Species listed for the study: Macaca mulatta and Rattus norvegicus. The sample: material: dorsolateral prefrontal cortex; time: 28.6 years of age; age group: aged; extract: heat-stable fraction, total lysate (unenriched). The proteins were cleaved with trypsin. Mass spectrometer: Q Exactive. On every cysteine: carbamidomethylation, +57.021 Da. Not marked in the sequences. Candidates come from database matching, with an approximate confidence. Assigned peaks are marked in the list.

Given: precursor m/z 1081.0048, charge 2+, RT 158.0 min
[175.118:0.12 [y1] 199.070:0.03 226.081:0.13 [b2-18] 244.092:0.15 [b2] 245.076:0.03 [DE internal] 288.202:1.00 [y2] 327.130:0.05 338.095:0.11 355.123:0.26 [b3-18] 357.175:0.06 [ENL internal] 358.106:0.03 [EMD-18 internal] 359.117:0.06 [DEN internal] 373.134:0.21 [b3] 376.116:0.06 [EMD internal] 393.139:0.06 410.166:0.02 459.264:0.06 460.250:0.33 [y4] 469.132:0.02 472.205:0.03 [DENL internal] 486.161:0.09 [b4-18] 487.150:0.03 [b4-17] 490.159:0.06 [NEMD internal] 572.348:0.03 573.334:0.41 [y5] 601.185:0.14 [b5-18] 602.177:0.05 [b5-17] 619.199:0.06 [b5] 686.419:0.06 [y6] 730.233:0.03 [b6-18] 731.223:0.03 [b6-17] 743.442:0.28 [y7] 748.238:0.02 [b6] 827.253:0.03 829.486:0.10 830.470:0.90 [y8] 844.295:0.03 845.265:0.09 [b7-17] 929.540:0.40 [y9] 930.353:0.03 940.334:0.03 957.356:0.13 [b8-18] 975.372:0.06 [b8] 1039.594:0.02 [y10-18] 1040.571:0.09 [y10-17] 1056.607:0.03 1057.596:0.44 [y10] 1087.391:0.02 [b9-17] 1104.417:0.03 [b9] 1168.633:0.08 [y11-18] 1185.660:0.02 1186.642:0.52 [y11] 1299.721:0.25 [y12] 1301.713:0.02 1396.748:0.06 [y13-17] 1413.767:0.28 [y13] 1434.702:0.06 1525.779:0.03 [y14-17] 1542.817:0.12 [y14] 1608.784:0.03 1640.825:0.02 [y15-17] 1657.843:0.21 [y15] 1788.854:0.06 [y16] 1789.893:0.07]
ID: ENEMDENLEQVSGIIGN(+0.98)LR
P(correct): 0.99
Formula: C88H145N25O36S
Monoisotopic mass: 2160.0005 Da
Matched intensity: 90%
Bonds covered: 16 of 18
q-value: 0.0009
Order not shown by the fragments: E1-N2, G16-N17